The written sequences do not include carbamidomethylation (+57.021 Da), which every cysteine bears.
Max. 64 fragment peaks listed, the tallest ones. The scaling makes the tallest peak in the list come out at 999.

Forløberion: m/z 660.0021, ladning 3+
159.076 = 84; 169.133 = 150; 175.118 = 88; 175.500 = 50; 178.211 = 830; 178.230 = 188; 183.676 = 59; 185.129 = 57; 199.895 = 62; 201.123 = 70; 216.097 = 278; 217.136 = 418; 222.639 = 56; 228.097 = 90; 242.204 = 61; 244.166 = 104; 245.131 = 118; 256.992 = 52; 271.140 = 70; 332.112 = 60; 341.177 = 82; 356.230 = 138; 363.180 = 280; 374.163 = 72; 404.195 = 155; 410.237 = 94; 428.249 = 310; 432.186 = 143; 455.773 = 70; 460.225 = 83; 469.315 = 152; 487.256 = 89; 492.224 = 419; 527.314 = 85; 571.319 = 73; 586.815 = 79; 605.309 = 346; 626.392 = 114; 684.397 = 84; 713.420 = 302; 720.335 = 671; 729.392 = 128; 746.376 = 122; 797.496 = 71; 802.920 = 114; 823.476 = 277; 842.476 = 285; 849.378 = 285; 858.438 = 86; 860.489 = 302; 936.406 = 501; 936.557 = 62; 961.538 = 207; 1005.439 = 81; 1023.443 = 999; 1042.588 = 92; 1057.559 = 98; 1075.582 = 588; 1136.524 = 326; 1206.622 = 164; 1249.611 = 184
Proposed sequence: GTSQIK(+114.04)LLSSEDIEGMR
How sure: 0.99
Mods: a diglycine remnant of ubiquitin on K6; Chemical formula: C81H140N24O31S; Share of listed intensity explained: 51%; From protein: Methionine aminopeptidase 1 (METAP1, P53582); Residues: 124-140; Species: Homo sapiens; Observed mass: 1976.984 Da
Annotation:
ion	m/z
y9+	1023.443
y6+	720.335
y8+	936.406
y4+	492.224
y5+	605.309
y10+	1136.524
b7+	842.476
y7+	849.378
y3+	363.180
SQ internal	216.097
y11+	1249.611
IK(+114.04)L internal	469.315
IK(+114.04) internal	356.230
b6+	729.392
y12++	746.376
y13++	802.920
b9+	1042.588
b3-H2O+	228.097
b5+	487.256
y1+	175.118
y14-NH3++	858.438
b2+	159.076
y9-H2O+	1005.439
SQIK(+114.04) internal	571.319
b4+	374.163
LS internal	201.123

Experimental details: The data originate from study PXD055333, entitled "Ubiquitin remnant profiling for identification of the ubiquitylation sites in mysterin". Sample species: Homo sapiens. Conditions of this sample: strain: HEK293T; material: cells; genotype: mysterin wild type overexpression; extract: K-ε-GG ubiquitin remnant peptide enrichment. Enzyme used for proteolysis: trypsin. Peptides were fragmented with HCD and the spectra were recorded on Orbitrap Fusion Lumos.